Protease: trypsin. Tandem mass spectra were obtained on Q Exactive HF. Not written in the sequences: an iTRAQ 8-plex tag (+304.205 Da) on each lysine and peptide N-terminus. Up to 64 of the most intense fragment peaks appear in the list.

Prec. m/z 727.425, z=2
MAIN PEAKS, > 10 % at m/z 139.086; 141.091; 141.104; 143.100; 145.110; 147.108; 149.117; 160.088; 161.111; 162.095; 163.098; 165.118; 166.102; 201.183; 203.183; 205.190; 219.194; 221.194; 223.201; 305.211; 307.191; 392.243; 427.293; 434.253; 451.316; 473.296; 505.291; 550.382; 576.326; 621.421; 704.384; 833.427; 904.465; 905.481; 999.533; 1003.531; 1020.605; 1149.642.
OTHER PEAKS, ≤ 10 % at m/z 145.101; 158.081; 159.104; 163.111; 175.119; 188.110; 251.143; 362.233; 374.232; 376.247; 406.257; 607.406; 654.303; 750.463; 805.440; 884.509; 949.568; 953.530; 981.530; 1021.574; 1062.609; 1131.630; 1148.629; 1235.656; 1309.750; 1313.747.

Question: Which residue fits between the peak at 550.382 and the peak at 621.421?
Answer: With a residue mass of 71.037, alanine (A) matches the gap of 71.039.

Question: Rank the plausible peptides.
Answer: EAAQEAVK
ID confidence: very strong

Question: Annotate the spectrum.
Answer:
ion	m/z
y1	451.316
y2	550.382
y3	621.421
y4	750.463
b1	434.253
b2	505.291
b3	576.326
b4	704.384
b5	833.427
b6	904.465
b7	1003.531
a1	406.257
whole tag	305.211

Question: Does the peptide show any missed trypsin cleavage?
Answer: There are none.